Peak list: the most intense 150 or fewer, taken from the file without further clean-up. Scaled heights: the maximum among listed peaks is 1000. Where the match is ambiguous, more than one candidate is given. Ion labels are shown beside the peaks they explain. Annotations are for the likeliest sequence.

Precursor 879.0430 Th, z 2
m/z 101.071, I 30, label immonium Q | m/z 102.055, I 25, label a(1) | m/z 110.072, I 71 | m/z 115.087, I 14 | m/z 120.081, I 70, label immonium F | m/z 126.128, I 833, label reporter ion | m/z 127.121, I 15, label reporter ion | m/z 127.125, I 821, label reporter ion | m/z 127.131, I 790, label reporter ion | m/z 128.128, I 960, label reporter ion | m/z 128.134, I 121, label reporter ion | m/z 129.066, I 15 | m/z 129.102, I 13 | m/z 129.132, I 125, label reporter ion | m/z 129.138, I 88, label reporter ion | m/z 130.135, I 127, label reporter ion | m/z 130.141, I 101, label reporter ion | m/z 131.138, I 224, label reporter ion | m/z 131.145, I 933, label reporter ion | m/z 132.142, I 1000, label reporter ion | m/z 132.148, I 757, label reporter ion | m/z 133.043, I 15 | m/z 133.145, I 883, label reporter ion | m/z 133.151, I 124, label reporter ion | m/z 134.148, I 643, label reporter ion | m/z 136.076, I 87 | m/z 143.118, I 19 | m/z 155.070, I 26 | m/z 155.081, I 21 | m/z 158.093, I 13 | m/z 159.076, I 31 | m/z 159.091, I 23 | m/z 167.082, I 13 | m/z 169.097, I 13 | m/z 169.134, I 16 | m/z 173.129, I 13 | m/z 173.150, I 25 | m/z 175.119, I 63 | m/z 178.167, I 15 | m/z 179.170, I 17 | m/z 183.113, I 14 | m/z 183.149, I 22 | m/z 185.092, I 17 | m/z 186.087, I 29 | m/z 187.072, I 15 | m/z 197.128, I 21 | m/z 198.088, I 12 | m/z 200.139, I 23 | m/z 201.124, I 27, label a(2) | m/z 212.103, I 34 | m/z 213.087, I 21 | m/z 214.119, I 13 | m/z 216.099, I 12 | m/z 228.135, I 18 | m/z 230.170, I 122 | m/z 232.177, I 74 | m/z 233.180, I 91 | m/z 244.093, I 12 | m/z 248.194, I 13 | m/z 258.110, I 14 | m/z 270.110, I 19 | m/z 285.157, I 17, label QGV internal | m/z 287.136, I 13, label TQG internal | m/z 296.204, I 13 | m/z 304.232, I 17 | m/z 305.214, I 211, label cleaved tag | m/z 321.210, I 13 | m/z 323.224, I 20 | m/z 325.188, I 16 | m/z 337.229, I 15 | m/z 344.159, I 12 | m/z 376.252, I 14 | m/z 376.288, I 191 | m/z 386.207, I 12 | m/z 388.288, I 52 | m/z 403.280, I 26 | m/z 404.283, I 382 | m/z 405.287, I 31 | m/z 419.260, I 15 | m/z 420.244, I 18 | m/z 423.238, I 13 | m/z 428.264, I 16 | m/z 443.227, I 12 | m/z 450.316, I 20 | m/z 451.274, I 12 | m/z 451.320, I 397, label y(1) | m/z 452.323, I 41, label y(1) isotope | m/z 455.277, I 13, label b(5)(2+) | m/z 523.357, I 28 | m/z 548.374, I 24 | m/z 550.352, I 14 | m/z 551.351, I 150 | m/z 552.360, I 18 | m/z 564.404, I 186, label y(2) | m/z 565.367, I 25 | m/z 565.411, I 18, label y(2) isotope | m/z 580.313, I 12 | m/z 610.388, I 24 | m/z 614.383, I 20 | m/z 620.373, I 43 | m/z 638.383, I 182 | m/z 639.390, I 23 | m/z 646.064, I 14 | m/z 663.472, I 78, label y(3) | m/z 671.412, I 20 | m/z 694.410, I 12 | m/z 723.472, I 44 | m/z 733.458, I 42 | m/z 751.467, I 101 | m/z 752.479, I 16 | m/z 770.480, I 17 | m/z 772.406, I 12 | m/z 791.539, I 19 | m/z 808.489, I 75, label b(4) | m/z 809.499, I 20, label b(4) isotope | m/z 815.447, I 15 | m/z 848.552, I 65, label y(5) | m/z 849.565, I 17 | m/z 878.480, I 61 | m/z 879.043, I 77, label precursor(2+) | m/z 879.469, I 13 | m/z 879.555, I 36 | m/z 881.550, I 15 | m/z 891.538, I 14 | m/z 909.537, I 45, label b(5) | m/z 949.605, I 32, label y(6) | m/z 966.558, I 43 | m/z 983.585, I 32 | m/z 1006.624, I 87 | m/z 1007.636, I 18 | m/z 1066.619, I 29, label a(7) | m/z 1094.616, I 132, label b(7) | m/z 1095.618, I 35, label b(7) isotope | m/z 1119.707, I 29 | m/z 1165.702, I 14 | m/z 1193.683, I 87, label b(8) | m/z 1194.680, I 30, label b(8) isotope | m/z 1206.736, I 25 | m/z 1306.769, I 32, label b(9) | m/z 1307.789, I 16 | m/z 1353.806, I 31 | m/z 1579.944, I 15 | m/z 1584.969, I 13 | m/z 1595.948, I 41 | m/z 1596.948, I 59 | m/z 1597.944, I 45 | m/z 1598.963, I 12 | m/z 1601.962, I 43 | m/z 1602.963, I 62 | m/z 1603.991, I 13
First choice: EVFK(tmtpro)TQGVIK(tmtpro), probability 85%; else EVFK(tmtpro)TGQVIK(tmtpro), probability 10%
The peaks leave doubt about the order of one residue pair.
Chemical formula: C69[13C]14H139N15[15N]4O21
Error: -1.7 ppm
Share of listed intensity explained: 74%
Bonds covered: 5 of 9
Protein: DNA mismatch repair protein Msh2 (MSH2, P43246)
Order taken from the database: E1-K4, Q6-G7

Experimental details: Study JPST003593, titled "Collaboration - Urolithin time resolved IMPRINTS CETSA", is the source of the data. The sample comes from Homo sapiens. Recorded for this sample: strain: HEK293; material: cells; fraction: 2. Enzymatic digestion was performed using trypsin. Recorded with HCD fragmentation (instrument: Q Exactive).